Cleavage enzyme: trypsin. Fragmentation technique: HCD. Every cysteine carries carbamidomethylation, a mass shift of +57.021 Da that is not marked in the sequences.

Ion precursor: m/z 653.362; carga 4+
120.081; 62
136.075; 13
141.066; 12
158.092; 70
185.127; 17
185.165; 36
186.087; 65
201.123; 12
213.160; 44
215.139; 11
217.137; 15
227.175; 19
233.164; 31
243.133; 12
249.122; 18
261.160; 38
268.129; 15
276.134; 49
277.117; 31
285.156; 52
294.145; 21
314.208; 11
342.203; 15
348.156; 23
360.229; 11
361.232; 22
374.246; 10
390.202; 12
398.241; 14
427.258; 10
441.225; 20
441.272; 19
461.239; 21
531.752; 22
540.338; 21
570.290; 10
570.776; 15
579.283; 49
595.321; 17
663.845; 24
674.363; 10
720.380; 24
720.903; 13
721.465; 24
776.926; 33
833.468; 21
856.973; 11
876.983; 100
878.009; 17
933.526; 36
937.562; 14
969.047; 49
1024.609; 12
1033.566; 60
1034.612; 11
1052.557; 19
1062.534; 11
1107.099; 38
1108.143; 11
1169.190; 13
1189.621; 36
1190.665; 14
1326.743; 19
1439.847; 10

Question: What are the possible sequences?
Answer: NAVLFEAISLIIHHDSEPNLLVR[+10.0083], 99%

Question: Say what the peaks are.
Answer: {"185.127": "y1", "721.465": "y6", "361.232": "y6²⁺", "1052.557": "y9", "1189.621": "y10", "595.321": "y10²⁺", "663.845": "y11²⁺", "720.380": "y12²⁺", "776.926": "y13²⁺", "833.468": "y14²⁺", "876.983": "y15²⁺", "933.526": "y16²⁺", "969.047": "y17²⁺", "1033.566": "y18²⁺", "1107.099": "y19²⁺", "186.087": "b2", "285.156": "b3", "398.241": "b4", "268.129": "b3-NH3", "158.092": "a2", "185.165": "int. VL-CO", "201.123": "int. IS", "213.160": "int. VL", "227.175": "int. LI", "233.164": "int. LF-CO", "249.122": "int. FE-CO", "261.160": "int. LF", "277.117": "int. FE", "314.208": "int. ISL", "348.156": "int. FEA", "360.229": "int. VLF", "390.202": "int. LFE", "461.239": "int. LFEA", "120.081": "immonium F"}